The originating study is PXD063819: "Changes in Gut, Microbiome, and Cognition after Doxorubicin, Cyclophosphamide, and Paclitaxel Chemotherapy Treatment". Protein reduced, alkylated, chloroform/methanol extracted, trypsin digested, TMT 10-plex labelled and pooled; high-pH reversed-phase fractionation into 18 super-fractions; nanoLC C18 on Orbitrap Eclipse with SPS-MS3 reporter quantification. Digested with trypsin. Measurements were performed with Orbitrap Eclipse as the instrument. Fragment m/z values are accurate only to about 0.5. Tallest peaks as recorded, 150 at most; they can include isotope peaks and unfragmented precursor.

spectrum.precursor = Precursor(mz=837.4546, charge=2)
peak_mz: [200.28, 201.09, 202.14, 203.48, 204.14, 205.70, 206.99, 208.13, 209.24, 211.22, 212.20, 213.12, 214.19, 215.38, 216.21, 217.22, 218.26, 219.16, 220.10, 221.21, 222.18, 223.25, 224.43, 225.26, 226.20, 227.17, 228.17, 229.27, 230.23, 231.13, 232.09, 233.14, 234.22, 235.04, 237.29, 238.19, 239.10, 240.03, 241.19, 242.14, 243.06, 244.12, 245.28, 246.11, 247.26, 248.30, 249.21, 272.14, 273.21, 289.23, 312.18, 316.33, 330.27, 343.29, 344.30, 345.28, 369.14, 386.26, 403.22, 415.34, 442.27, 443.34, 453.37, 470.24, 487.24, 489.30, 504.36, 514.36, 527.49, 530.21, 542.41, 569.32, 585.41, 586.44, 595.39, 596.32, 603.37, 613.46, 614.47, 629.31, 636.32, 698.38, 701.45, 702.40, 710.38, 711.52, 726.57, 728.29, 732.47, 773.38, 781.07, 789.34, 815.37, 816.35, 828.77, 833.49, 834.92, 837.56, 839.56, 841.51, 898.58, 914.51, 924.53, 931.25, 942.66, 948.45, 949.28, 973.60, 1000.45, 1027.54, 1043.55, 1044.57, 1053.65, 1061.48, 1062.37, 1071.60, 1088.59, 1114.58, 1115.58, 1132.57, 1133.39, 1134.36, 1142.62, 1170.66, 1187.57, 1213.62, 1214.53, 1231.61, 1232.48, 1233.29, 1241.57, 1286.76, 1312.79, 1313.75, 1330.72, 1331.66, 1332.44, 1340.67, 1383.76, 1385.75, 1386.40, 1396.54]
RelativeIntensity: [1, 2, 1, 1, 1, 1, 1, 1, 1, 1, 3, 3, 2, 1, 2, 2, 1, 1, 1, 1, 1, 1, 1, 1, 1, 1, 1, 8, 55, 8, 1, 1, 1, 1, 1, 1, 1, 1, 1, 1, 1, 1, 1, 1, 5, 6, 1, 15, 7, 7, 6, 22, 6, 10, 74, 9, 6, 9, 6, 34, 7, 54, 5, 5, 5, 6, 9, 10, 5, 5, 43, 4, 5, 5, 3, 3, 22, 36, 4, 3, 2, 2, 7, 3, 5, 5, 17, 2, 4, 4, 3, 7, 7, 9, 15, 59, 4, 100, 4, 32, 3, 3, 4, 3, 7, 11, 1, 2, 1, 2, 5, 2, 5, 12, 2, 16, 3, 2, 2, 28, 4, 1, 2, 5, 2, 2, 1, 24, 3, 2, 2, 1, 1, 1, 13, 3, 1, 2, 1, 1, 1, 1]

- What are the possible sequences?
  * (tmt)-NVVALDTEVTNNR (prob. 99%)

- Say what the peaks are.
  272.14 y2-NH3, 289.23 y2, 316.33 a1, 344.30 b1, 386.26 y3-NH3, 403.22 y3, 415.34 a2, 443.34 b2, 487.24 y4-NH3, 504.36 y4, 514.36 a3, 542.41 b3, 595.39 b4-H2O, 596.32 b4-NH3, 603.37 y5, 613.46 b4, 614.47 b4 13C, 726.57 b5, 732.47 y6, 815.37 y7-H2O, 816.35 y7-NH3, 828.77 precursor-H2O^2, 833.49 y7, 841.51 b6, 924.53 b7-H2O, 942.66 b7, 948.45 y8, 949.28 y8 13C, 1053.65 b8-H2O, 1061.48 y9, 1062.37 y9 13C, 1071.60 b8, 1114.58 y10-H2O, 1115.58 y10-NH3, 1132.57 y10, 1133.39 y10 13C, 1170.66 b9, 1213.62 y11-H2O, 1214.53 y11-H2O 13C, 1231.61 y11, 1232.48 y11 13C, 1330.72 y12, 1331.66 y12 13C

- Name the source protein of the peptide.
  Low-density lipoprotein receptor (Ldlr, P35951), residues 429 to 441.